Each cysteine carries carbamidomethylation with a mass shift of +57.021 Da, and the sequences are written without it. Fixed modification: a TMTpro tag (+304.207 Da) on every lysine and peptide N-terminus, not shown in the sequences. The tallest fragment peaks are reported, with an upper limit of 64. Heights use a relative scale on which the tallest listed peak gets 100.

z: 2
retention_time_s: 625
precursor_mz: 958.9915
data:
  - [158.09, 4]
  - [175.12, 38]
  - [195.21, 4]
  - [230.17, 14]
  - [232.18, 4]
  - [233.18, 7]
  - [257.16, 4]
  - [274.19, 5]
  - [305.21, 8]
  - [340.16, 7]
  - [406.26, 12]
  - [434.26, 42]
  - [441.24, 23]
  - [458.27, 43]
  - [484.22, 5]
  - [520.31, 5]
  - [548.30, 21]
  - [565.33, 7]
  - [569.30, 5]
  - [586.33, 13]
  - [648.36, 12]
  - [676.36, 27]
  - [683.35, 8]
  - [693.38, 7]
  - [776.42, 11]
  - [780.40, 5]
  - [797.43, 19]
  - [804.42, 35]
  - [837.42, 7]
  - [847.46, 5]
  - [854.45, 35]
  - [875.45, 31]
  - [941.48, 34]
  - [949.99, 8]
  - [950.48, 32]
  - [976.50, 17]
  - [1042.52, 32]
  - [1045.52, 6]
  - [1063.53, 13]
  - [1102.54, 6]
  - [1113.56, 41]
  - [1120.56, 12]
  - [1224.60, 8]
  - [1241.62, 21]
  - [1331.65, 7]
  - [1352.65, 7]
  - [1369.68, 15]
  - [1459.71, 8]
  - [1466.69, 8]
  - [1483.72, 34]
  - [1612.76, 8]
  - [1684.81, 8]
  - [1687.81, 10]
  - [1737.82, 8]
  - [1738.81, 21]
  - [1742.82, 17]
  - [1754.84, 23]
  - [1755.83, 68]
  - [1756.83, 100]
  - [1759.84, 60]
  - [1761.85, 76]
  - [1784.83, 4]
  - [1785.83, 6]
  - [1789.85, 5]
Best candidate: ENQQATSGPNQPSVR (99%)
Chemical formula: C72[13C]7H130N24[15N]2O29
Intensity explained: 61%
Backbone bonds with an ion: 12 of 14
Precursor neutral mass: 1915.968 Da
Order not shown by the fragments: P9-N10, P12-S13
Fragment assignments: 158.09 = y(1)-17; 175.12 = y(1); 257.16 = y(2)-17; 274.19 = y(2); 305.21 = tag ion; 340.16 = int. PNQ; 406.26 = a(1); 434.26 = b(1); 441.24 = y(4)-17; 458.27 = y(4); 520.31 = a(2); 548.30 = b(2); 569.30 = y(5)-17; 586.33 = y(5); 648.36 = a(3); 676.36 = b(3); 683.35 = y(6)-17; 776.42 = a(4); 780.40 = y(7)-17; 797.43 = y(7); 804.42 = b(4); 837.42 = y(8)-17; 847.46 = a(5); 854.45 = y(8); 875.45 = b(5); 941.48 = y(9); 949.99 = precursor-18^2; 950.48 = precursor-17^2; 976.50 = b(6); 1042.52 = y(10); 1045.52 = b(7)-18; 1063.53 = b(7); 1102.54 = b(8)-18; 1113.56 = y(11); 1120.56 = b(8); 1224.60 = y(12)-17; 1241.62 = y(12); 1331.65 = b(10); 1352.65 = y(13)-17; 1369.68 = y(13); 1459.71 = b(11); 1466.69 = y(14)-17; 1483.72 = y(14)

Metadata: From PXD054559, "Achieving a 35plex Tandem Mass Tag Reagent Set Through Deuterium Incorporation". Sample origin: Homo sapiens. The sample was digested using trypsin. Spectra were acquired by HCD fragmentation.